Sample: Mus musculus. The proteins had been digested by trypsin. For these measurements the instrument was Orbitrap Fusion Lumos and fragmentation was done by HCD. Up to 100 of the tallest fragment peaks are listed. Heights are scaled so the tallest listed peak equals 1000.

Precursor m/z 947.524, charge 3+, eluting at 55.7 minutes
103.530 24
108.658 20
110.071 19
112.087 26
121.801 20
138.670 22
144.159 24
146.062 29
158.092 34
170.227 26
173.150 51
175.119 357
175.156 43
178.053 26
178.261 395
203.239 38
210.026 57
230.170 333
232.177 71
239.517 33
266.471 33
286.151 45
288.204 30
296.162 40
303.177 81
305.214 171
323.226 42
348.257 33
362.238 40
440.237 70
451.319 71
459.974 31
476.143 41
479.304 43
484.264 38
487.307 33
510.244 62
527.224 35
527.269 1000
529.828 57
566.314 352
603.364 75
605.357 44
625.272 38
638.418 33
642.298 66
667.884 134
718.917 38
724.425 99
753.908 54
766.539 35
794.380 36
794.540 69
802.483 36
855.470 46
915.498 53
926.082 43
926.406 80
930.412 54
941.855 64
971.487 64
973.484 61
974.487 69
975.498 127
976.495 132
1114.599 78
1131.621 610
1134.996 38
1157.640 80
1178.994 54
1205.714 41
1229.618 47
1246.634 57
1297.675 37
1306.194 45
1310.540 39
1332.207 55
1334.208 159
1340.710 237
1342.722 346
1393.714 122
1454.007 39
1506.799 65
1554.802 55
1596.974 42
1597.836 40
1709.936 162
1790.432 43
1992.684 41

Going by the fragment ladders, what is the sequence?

Precursor neutral mass is 2839.550 Da (m/z 947.524, charge state 3+).

Reading the y ions from the C-terminus, with water plus a proton (19.018) as the start:
y1 175.119: +156.101 = R
y2 303.177: +128.058 = Q
y3 440.237: +137.060 = H
y4 527.269: +87.032 = S
y5 642.298: +115.029 = D
y7 1131.621: +489.323 = a gap, perhaps G + K(+304.21)
y8 1246.634: +115.013 = D
y9 1393.714: +147.080 = F
y10 1506.799: +113.085 = L/I
From the last y ion to the intact peptide (MH+): 1333.76 = unidentified residues

b series, N-terminal residue first, counted from a proton (1.007):
b1 362.238: +361.231 = G with the terminal +304.21
b2 794.540: +432.302 = K(+304.21)
b 1205.714: +411.174 = unidentified residues
b 1709.936: +504.222 = unidentified residues

Across the two ladders, b 1205.714 to the complement of y 1506.799: 129.05 = E

Putting the steps together: [TMTpro]-GK[TMTpro]<411.174>ELFD<489.323>DSHQR. This is not a full sequence. Any L could be I.

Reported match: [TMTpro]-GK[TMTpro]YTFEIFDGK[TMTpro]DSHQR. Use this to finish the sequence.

411.174: YTF, 411.179 by calculation
489.323: GK[TMTpro], 489.324 by calculation
The whole peptide comes to 2839.544 Da, against 2839.550 measured.

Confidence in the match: near certain, 99%
Fragment annotation: 110.07 imm H, 112.09 imm R-NH3, 158.09 y1-NH3, 175.12 y1, 286.15 y2-NH3, 303.18 y2, 305.21 intact tag, 362.24 b1, 440.24 y3, 479.30 b3^2+, 510.24 y4-NH3, 527.27 y4, 529.83 b4^2+, 566.31 y7^2+, 603.36 b5^2+, 605.36 DGK[TMTpro] internal, 625.27 y5-NH3, 642.30 y5, 667.88 b6^2+, 724.43 b7^2+, 753.91 y10^2+, 766.54 a2, 794.54 b2, 855.47 b9^2+, 941.86 parent-NH3^3+, 1114.60 y7-NH3, 1131.62 y7, 1157.64 b12^2+, 1205.71 b5, 1229.62 y8-NH3, 1246.63 y8, 1393.71 y9, 1506.80 y10, 1709.94 b9